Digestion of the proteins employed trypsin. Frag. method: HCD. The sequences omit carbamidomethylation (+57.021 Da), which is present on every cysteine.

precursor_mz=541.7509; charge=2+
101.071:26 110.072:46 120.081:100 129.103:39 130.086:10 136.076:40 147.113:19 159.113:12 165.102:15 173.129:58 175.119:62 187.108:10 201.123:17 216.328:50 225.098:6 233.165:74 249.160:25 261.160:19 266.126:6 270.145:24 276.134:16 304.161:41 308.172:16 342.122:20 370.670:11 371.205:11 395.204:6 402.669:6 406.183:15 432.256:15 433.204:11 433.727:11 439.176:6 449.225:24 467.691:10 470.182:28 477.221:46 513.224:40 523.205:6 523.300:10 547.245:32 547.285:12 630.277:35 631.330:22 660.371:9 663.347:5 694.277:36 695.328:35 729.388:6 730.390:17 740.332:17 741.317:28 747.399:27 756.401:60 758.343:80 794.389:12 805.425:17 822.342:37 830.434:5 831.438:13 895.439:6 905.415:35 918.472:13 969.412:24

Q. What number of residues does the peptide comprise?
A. 8 residues.

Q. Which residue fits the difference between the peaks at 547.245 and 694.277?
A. Peak-to-peak difference 147.032; matches methionine (M) with oxidation, residue mass 147.035.

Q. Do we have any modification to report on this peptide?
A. Yes, modified as follows: oxidation on M4.

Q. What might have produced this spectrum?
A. IFQM[Oxidation]NEER - very strong

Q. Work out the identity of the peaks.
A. y1+ = 175.119; y2+ = 304.161; y3+ = 433.204; y4+ = 547.245; y5+ = 694.277; y6+ = 822.342; y7+ = 969.412; b2+ = 261.160; y6-CH4SO+ = 758.343; y6-H2O++ = 402.669; y7-CH4SO+ = 905.415; b3-H2O+ = 371.205; a2+ = 233.165; Q immonium = 101.071; F immonium = 120.081

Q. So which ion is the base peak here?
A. The identity of the m/z 120.081 peak is F immonium: the immonium ion of phenylalanine.

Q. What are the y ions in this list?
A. y1, y2, y3, y4, y5, y6 and y7.

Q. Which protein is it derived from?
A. Melanoma inhibitory activity protein 2 (MIA2, Q96PC5, Homo sapiens), residues 804 to 811.

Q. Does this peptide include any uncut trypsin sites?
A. None.